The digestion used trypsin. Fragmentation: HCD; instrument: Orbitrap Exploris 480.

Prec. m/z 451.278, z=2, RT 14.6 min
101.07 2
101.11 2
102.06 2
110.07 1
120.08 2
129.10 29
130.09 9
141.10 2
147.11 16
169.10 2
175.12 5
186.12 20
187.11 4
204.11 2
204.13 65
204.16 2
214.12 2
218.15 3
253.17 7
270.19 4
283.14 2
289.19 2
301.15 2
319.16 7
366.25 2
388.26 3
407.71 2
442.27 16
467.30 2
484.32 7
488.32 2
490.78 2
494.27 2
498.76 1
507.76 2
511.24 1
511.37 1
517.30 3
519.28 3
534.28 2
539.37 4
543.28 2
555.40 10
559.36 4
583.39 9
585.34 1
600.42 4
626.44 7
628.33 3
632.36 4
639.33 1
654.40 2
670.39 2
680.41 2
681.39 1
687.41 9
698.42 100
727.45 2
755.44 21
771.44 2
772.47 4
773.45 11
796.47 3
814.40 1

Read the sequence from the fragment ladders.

Precursor m/z 451.278 at 2+ works out to 900.541 Da neutral mass.

y series, read from the C-terminus, starting from water plus a proton (19.018):
y1 147.11: +128.09 = K
y2 204.13: +57.02 = G
y3 319.16: +115.03 = D
y5 519.28: +200.12 = a gap consistent with L/I + S, or T + V
y6 632.36: +113.08 = L/I
Delta mass, final y ion to intact peptide (MH+): 269.19 = a gap consistent with L/I + R

b series | from N-terminus | start H+ (1.007):
b2 270.19: +269.18 = a gap consistent with L/I + R
b4 484.32: +214.13 = a gap consistent with L/I + T
b5 583.39: +99.07 = V
b6 698.42: +115.03 = D
b7 755.44: +57.02 = G
End of the b ladder to MH+ - H2O: 128.10 = K

From b 484.32, y 519.28 and the neutral mass: 101.04 = T

The steps fix [gap 269.18]LTVDGK, where a mass stands for residues that they leave open. Each L may be isoleucine.

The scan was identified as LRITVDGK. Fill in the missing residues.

The gap of 269.18 is LR, calculated 269.185.
Whole peptide: calculated 900.539 Da, measured 900.541.

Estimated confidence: 0.99
Assignments: {"101.11": "Imm-K", "129.10": "y1-H2O+", "130.09": "y1-NH3+", "147.11": "y1+", "186.12": "y2-H2O+", "187.11": "y2-NH3+", "204.13": "y2+", "253.17": "b2-NH3+", "270.19": "b2+", "301.15": "y3-H2O+", "319.16": "y3+", "366.25": "b3-NH3+", "442.27": "parent-H2O++", "467.30": "b4-NH3+", "484.32": "b4+", "519.28": "y5+", "555.40": "a5+", "583.39": "b5+", "632.36": "y6+", "680.41": "b6-H2O+", "681.39": "b6-NH3+", "698.42": "b6+", "727.45": "a7+", "755.44": "b7+", "771.44": "y7-NH3+"}
Likely interfering peptide: AKREAEELSAAQEVAAK, charge 4, m/z 450.99; its peaks: y2+ 218.15, y3+ 289.19, y4+ 388.26, y5+ 517.30, b7+ 814.40